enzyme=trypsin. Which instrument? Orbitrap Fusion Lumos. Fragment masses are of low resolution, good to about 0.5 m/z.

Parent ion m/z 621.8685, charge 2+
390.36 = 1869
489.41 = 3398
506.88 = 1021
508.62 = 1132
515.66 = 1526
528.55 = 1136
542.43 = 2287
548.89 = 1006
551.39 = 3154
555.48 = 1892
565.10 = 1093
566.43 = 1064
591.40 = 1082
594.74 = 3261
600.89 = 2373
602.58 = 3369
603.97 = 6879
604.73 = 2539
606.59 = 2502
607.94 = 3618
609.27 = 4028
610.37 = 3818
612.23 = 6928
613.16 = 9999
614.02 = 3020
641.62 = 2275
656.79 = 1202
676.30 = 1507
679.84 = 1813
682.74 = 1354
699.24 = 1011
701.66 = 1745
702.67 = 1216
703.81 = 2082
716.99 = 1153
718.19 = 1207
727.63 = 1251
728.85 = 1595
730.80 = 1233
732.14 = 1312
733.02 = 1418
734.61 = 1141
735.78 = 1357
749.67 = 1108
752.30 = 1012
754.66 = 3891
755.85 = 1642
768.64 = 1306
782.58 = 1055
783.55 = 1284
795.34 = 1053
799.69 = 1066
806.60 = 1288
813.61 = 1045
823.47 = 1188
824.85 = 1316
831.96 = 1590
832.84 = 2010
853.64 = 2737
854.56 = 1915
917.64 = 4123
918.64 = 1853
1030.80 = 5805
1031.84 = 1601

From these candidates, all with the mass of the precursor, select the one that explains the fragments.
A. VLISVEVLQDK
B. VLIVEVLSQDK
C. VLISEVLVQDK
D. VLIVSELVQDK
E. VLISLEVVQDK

Best fit: C
A count of matched b and y ions gives 7 for A, 5 for B, 11 for C, 9 for D and 8 for E.

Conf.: almost certain
Labelled peaks: 390.36 [y3], 489.41 [y4], 602.58 [y5], 701.66 [y6], 917.64 [y8], 1030.80 [y9], 542.43 [b5], 641.62 [b6], 754.66 [b7], 853.64 [b8], 813.61 [y7-NH3], 613.16 [parent-H2O++], 755.85 [b7 isotope], 854.56 [b8 isotope], 918.64 [y8 isotope], 1031.84 [y9 isotope]